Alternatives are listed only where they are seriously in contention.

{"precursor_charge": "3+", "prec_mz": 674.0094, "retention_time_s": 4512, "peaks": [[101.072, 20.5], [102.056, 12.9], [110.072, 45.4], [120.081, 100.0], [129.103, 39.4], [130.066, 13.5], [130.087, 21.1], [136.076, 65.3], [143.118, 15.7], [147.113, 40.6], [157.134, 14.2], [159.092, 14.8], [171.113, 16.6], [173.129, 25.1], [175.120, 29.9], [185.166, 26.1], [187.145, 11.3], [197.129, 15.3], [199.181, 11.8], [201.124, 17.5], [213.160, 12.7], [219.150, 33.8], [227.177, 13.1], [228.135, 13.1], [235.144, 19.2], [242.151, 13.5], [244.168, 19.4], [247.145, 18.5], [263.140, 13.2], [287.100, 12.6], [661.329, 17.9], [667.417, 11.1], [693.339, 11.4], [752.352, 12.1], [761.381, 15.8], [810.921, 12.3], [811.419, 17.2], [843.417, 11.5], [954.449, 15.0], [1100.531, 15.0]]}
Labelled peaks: imm F (120.081); imm H (110.072); y1+ (147.113); y1-H2O+ (129.103); y1-NH3+ (130.087); y11++ (661.329); y14++ iso1 (811.419); y13++ (761.381); imm E (102.056); b4+ (287.100); y14++ (810.921)
Best candidate: GGGDLVSIHSM[Oxidation]AELEFITK - 90%
Molecular formula: C88H142N22O30S | Mass error: +4.0 ppm | Measured neutral mass: 2019.006 Da | Order not fixed by the main ion series: G1-D4, S7-I8, H9-T18

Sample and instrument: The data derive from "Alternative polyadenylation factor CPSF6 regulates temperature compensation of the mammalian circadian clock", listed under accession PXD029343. Sampled organism(s): Homo sapiens. Sample conditions: strain: U-2 OS; material: cells. Digested with trypsin. Mass spectrometer: Q Exactive HF. Fragmentation method: HCD.